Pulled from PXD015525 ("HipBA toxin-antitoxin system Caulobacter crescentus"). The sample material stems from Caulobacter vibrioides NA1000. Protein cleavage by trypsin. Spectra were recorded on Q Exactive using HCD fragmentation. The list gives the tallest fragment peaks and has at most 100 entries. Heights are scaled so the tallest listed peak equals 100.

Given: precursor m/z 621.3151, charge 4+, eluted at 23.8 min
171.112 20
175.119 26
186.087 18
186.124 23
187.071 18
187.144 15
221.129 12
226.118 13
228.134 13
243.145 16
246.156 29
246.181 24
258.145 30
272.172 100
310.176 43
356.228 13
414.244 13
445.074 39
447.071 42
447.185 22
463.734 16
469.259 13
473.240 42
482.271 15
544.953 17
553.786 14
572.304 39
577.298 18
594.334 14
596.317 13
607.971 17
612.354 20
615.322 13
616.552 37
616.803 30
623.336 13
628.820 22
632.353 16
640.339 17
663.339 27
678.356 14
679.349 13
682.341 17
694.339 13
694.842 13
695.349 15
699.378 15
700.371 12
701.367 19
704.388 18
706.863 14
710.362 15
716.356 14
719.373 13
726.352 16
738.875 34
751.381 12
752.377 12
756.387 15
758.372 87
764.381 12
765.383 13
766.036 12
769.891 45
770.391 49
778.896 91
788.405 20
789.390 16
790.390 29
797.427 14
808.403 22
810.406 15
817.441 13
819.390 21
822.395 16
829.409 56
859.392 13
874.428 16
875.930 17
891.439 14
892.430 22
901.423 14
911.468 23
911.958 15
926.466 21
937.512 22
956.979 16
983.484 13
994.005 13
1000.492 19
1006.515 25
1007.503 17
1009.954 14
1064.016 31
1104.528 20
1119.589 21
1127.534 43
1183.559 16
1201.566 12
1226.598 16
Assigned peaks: 778.90: b16++ | 758.37: y6+ | 829.41: y7+ | 770.39: b8-H2O+ | 769.89: b16-H2O++ | 1127.53: y11+ | 310.18: y2+ | 473.24: y3+ | 572.30: y4+ | 738.88: y14++ | 1064.02: y20++ | 616.80: precursor-H2O++++ | 790.39: y23+++ | 1006.52: b10+ | 186.12: internal GK | 628.82: b12++ | 926.47: y8+ | 1119.59: b11+ | 171.11: b2+ | 788.41: b8+ | 187.07: internal GE | 682.34: y13++ | 463.73: y8++ | 243.15: internal GGK | 1226.60: y12+ | 706.86: b14++ | 891.44: b19++ | 678.36: b13++ | 226.12: internal GPA | 983.48: y9+ | 228.13: b3+ | 356.23: b4+ | 469.26: internal FALH | 765.38: y15-H2O++ | 752.38: y21+++
Suggested sequence: IGGKPDYGFALHVGSGPAGEVYYK
Posterior probability: 0.99
Modifications: none | Monoisotopic mass: 2481.2329 Da | Precursor error: -0.6 ppm | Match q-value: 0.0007 | Measured neutral mass: 2481.231 Da